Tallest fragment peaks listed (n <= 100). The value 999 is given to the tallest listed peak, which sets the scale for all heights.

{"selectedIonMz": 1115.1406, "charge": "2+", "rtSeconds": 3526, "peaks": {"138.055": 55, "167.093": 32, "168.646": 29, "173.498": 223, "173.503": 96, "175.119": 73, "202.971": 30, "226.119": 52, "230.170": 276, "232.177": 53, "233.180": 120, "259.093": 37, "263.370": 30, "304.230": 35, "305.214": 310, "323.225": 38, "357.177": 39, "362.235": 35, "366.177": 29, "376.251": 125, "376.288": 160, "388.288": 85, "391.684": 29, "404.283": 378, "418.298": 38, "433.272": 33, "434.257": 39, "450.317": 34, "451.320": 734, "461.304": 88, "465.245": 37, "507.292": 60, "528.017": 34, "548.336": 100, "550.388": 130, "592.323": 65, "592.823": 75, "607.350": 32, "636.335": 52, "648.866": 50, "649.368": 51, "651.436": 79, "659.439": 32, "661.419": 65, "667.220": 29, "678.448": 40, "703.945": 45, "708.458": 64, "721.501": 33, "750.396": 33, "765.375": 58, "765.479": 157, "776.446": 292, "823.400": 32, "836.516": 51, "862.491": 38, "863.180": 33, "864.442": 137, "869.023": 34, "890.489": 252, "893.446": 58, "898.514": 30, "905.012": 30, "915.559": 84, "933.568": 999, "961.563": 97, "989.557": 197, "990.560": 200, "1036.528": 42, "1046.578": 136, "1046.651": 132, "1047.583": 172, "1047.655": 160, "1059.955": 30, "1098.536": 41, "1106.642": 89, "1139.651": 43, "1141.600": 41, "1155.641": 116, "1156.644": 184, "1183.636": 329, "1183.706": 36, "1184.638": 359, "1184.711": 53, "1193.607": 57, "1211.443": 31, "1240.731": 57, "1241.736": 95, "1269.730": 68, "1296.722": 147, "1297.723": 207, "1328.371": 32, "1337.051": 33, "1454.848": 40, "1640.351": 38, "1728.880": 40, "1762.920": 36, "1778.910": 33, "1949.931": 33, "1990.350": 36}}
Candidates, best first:
  [TMTpro]-VGSLDNVGHLPAGGTVK[TMTpro] (very high)
PTMs: a TMTpro tag on the N-terminus and a TMTpro tag on K17
Molecular formula: C86[13C]14H167N23[15N]4O29
Calculated monoisotopic mass: 2228.2774 Da
Precursor mass error: -4.8 ppm
Bonds covered: 16 of 16
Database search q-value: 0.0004
From protein: Microtubule-associated protein 4 (Map4, Q5M7W5)
Position in protein: 976-992
Measured neutral mass: 2228.267 Da
Order not fixed by the main ion series: none
Peak assignments:
- y7, 933.568
- y1, 451.320
- b1, 404.283
- b9 isotope, 1184.638
- b9, 1183.636
- cleaved tag, 305.214
- b5, 776.446
- b6, 890.489
- b10 isotope, 1297.723
- b7 isotope, 990.560
- b7, 989.557
- b8 isotope, 1047.583
- y8 isotope, 1047.655
- a1, 376.288
- y5, 765.479
- b10, 1296.722
- b8, 1046.578
- y8, 1046.651
- y2, 550.388
- a9, 1155.641
- b3, 548.336
- a7, 961.563
- precursor-NH3++, 1106.642
- b2, 461.304
- y7-H2O, 915.559
- y3, 651.436
- b9++ isotope, 592.823
- b9++, 592.323
- b4, 661.419
- y4, 708.458
- y10, 1240.731
- y9 isotope, 1184.711
- int(PAG), 226.119
- y6, 836.516
- b10++ isotope, 649.368
- b10++, 648.866
- a6, 862.491
- y9, 1183.706
Probable co-eluting peptide: [TMTpro]-AMEEGLTPQEIC[Carbamidomethyl]DK[TMTpro] (2+, m/z 1115.07): b2 507.292, b3 636.335, b4 765.375, b7 1036.528, y7 1193.607

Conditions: Sample from Rattus norvegicus. Proteolysis was carried out with trypsin. MS2 spectra: HCD, acquired on Orbitrap Fusion.